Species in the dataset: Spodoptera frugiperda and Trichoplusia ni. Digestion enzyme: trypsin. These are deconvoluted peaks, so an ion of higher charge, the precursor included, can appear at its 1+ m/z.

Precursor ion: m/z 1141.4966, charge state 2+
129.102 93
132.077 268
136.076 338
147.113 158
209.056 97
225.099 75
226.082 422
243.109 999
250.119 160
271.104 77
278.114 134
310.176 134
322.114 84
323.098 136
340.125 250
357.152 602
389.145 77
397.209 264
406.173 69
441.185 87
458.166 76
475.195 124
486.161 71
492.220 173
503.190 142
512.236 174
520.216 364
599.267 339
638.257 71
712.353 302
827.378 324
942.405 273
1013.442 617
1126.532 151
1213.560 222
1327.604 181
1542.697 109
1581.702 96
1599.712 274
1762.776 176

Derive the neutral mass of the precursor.
First m/z − 1.00728, then × 2: 2280.979 Da.

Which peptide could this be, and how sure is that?
NQNYYGSQNSIADDLSDSYK
ID confidence: confident, 99%
Other possibilities: none in contention

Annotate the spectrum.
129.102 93 y1-H2O
132.077 268 unknown
136.076 338 Y immonium
147.113 158 y1
209.056 97 unknown
225.099 75 b2-H2O
226.082 422 b2-NH3
243.109 999 b2
250.119 160 int(NY-CO)
271.104 77 unknown
278.114 134 int(NY)
310.176 134 y2
322.114 84 unknown
323.098 136 unknown
340.125 250 b3-NH3
357.152 602 b3
389.145 77 unknown
397.209 264 y3
406.173 69 int(QNY)
441.185 87 unknown
458.166 76 unknown
475.195 124 unknown
486.161 71 unknown
492.220 173 a4
503.190 142 b4-NH3
512.236 174 y4
520.216 364 b4
599.267 339 y5
638.257 71 unknown
712.353 302 y6
827.378 324 y7
942.405 273 y8
1013.442 617 y9
1126.532 151 y10
1213.560 222 y11
1327.604 181 y12
1542.697 109 y14
1581.702 96 y15-H2O
1599.712 274 y15
1762.776 176 y16

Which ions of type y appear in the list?
y1, y2, y3, y4, y5, y6, y7, y8, y9, y10, y11, y12, y14, y15 and y16.

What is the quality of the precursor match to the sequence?
Calculated m/z 1141.4958 implies an error of +0.7 ppm.

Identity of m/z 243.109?
That peak, m/z 243.109, is b2: the first 2 residues (NQ), charge 1+.